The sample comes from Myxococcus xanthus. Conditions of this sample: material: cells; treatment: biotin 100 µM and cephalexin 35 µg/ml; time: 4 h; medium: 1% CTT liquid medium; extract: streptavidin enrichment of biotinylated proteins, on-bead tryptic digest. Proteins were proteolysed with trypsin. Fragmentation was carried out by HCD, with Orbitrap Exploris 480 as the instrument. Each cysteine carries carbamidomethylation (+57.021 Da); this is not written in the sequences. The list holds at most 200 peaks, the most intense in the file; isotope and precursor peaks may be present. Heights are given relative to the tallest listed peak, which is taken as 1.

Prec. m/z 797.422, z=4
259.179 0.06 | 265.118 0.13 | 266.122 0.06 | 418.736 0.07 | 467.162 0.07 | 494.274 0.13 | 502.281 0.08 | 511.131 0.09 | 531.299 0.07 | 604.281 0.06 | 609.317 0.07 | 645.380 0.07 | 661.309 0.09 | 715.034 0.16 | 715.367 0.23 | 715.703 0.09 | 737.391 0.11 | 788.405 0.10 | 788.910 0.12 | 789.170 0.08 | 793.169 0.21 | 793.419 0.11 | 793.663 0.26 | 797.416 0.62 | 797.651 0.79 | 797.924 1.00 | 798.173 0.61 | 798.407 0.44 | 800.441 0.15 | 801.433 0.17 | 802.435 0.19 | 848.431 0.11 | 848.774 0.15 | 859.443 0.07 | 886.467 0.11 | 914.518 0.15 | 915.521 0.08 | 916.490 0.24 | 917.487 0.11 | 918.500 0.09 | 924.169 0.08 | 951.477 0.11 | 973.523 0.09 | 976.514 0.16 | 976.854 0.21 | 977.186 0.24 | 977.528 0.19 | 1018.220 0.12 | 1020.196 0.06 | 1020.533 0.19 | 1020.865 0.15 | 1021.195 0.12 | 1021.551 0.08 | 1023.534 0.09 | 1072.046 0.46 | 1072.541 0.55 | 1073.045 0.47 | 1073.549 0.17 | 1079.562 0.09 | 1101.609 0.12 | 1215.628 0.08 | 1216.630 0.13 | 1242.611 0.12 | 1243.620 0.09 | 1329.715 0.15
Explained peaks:
  494.274 y4
  737.391 y6
  418.736 y7^2+
  951.477 y8
  1079.562 y9
  1242.611 y10
  859.443 y14^2+
  1023.534 y18^2+
  1072.046 y19^2+
  715.034 y19^3+
  848.431 y23^3+
  976.514 y27^3+
  1020.196 y28^3+
  531.299 b5
  916.490 b9
  1216.630 b23-H2O^2+
  793.169 parent-NH3^4+
  715.367 y19^3+ isotope
  715.703 y19^3+ 2nd isotope
  793.419 parent-NH3^4+ isotope
  793.663 parent-NH3^4+ 2nd isotope
  917.487 b9 isotope
  976.854 y27^3+ isotope
  977.186 y27^3+ 2nd isotope
  977.528 y27^3+ 3rd isotope
  1020.533 y28^3+ isotope
  1020.865 y28^3+ 2nd isotope
  1021.195 y28^3+ 3rd isotope
  1072.541 y19^2+ isotope
  1073.045 y19^2+ 2nd isotope
  1073.549 y19^2+ 3rd isotope
  1243.620 y10 isotope
Candidate: KMSALLGNTKPGASLSFQLYQDVKDAFTR - very high, 99%
PTMs: none | Formula: C142H228N38O43S | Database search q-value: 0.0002